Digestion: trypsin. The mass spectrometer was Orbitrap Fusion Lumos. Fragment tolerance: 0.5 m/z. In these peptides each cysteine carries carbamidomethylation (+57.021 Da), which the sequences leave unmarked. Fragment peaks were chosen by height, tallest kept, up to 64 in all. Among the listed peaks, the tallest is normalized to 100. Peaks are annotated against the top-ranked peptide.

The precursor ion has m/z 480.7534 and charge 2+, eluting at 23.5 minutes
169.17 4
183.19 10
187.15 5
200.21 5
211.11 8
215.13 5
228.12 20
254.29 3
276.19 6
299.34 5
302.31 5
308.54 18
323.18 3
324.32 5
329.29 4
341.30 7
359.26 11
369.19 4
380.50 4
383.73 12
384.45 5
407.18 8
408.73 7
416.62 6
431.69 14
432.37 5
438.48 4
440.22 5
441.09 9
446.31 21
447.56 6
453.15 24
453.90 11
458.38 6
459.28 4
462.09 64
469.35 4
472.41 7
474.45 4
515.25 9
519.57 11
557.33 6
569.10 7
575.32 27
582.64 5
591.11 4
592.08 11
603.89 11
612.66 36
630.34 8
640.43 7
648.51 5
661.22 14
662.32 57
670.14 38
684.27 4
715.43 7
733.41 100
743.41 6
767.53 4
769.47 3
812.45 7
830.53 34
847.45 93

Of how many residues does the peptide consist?
The peptide has 9 residues.

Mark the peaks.
a2: 200.21
b2-17: 211.11
b2: 228.12
y2: 276.19
b4-17: 369.19
y4: 446.31
b5: 515.25
y5-18: 557.33
y5: 575.32
y6: 662.32
y7-18: 715.43
y7: 733.41
y8: 847.45

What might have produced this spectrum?
LNASEGLEK (prob. 99%)

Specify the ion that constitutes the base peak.
The peak at m/z 733.41 is assigned to y7, which represents the last 7 residues (ASEGLEK), charge 1+.

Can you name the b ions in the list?
b2 and b5.

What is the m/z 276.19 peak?
m/z 276.19 is y2: the last 2 residues (EK), charge 1+.